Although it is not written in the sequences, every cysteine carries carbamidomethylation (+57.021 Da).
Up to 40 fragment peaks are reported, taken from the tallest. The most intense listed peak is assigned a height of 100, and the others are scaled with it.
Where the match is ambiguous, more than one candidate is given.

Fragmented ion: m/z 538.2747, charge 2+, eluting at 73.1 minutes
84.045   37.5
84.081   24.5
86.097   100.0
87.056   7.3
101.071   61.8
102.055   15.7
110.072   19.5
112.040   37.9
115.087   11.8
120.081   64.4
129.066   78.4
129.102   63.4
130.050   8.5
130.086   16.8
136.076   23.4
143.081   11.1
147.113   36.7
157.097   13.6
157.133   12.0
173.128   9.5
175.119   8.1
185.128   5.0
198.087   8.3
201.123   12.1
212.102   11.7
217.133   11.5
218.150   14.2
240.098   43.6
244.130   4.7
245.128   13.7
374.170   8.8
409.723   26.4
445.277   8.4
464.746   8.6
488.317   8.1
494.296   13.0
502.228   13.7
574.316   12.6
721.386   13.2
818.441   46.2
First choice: [Acetyl]-SQPFEQVAK
Confidence: high
Formula: C48H74N12O16; Calculated mass: 1074.5346 Da; Matched intensity: 57%; Cleavages seen: 7 of 8; Neutral mass: 1074.535 Da
Identified fragments:
ion	m/z
Imm-F	120.081
y1-H2O	129.102
Imm-Q	101.071
y7	818.441
b2-H2O	240.098
Imm-E-H2O	84.045
y1	147.113
y7++	409.723
Imm-K-NH3	84.081
y1-NH3	130.086
a1	102.055
y2	218.150
b4	502.228
y6	721.386
y5	574.316
y2-NH3	201.123
PFE internal	374.170
y8-H2O++	464.746
b1	130.050
y4	445.277

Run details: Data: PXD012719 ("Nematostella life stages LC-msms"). Organism(s): Nematostella vectensis. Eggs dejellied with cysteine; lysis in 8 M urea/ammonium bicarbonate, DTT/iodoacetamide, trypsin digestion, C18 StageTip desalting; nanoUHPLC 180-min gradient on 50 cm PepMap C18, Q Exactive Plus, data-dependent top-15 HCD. The proteins had been digested by trypsin. Fragmentation used: HCD.